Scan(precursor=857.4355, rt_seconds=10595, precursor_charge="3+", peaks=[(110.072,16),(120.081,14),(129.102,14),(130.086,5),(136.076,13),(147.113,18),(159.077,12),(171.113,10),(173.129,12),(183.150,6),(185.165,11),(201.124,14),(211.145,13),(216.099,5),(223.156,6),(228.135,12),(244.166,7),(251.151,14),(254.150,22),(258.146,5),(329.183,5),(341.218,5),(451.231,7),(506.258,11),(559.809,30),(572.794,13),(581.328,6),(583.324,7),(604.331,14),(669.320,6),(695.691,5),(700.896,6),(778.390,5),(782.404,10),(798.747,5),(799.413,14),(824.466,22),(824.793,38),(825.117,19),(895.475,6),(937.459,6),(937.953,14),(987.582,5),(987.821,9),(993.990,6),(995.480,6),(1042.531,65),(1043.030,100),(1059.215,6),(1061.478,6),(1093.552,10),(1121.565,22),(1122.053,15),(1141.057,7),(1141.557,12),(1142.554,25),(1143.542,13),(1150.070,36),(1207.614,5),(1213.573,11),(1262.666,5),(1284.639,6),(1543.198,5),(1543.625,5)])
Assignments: 147.113 = y1, 506.258 = y5, 669.320 = y6, 782.404 = y7, 937.459 = y16++, 993.990 = y17++, 1042.531 = y18++, 1121.565 = y20++, 1150.070 = y21++, 159.077 = b2, 329.183 = b4, 129.102 = y1-H2O, 130.086 = y1-NH3, 258.146 = y2-NH3, 1141.057 = y21-H2O++, 1141.557 = y21-NH3++, 254.150 = b3-H2O, 244.166 = a3, 216.099 = internal GGT, 228.135 = internal LGG, 136.076 = immonium Y, 1043.030 = y18++ iso1
Call: ASLGGTPLYMDRQGIDILYSGSQK
Estimated confidence: fairly confident
Alternatives: -
PTMs: none | Molecular formula: C112H180N30O37S | Calculated monoisotopic mass: 2569.2846 Da | Precursor error: +0.0 ppm | Bonds covered: 10 of 23 | Precursor neutral mass: 2569.285 Da | Order not shown by the fragments: A1-S2, G5-T6, Y9-I17, S20-Q23

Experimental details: The analysed material came from Homo sapiens. Fragmented using HCD.